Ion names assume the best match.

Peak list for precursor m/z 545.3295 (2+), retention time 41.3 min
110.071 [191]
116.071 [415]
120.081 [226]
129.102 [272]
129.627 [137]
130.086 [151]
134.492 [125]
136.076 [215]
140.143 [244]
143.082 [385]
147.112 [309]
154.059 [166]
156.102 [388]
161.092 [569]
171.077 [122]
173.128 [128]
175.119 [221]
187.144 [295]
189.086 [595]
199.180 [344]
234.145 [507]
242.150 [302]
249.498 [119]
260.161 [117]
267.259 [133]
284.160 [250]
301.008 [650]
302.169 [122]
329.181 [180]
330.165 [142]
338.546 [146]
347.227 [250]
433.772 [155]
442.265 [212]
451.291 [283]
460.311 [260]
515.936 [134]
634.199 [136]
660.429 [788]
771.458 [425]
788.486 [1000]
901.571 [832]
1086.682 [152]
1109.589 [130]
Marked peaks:
147.112	y1 +K
234.145	y2 +S
347.227	y3 +L
460.311	y4 +I
660.429	y5 +K[+72.0211]
788.486	y6 +Q
901.571	y7 +L
451.291	y7^2
189.086	b2 +ST
302.169	b3 +L
129.102	y1-H2O
130.086	y1-NH3
771.458	y6-NH3
171.077	b2-H2O
284.160	b3-H2O
161.092	a2
242.150	int. LQ
329.181	int. QK[+72.0211]
442.265	int. LQK[+72.0211]
Sequence: STLQK[+72.0211]ILSK
Certainty: high
PTMs: lactylation on K5
Error: +0.3 ppm
Intensity explained: 57%
Bonds covered: 7 of 8
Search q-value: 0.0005
From protein: Fumarylacetoacetase (LOC113212922, A0A6J1T1Y1)
Location: 84-92
Observed mass: 1088.644 Da

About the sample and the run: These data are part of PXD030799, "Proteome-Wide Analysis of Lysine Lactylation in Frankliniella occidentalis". In terms of species, the sample is from Frankliniella sp. BIOUG14947-G11. Digested with trypsin. Precursors were fragmented using HCD; instrument: Q Exactive HF.